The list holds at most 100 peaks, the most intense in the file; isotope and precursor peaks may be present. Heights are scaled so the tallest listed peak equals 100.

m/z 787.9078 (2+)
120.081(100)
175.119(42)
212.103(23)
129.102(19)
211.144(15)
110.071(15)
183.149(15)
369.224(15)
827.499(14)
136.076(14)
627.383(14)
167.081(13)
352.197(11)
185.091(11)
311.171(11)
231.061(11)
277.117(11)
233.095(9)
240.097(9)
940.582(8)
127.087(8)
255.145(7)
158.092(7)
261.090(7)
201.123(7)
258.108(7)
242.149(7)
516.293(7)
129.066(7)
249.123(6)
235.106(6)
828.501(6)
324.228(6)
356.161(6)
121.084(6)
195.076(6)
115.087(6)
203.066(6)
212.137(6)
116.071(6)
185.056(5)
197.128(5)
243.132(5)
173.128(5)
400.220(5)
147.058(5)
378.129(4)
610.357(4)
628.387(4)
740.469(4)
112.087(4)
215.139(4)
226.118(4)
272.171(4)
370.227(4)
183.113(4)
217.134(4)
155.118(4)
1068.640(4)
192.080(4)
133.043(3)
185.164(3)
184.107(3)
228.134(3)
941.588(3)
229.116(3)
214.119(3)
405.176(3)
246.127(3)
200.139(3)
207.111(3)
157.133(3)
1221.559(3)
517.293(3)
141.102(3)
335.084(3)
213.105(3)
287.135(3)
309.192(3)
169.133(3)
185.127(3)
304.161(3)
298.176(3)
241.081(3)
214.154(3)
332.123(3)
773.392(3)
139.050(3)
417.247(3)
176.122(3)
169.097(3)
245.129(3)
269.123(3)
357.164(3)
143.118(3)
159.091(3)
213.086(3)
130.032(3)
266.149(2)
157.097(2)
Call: DDFEQLSLPILER (confident, 99%)
Modified residues: none
Calculated mass: 1573.7988 Da
Error: +1.4 ppm
Intensity explained: 38%
Precursor neutral mass: 1573.801 Da
Ion assignments:
112.087  Imm-R-NH3
120.081  Imm-F
121.084  Imm-F isotope
158.092  y1-NH3
175.119  y1
176.122  y1 isotope
203.066  a2
231.061  b2
287.135  y2-NH3
298.176  int. SLP
304.161  y2
324.228  int. LPI
378.129  b3
400.220  y3-NH3
405.176  int. FEQ
417.247  y3
610.357  y5-NH3
627.383  y5
628.387  y5 isotope
740.469  y6
827.499  y7
828.501  y7 isotope
940.582  y8
941.588  y8 isotope
1068.640  y9

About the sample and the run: The digesting enzyme was trypsin. Ion dissociation was performed by HCD.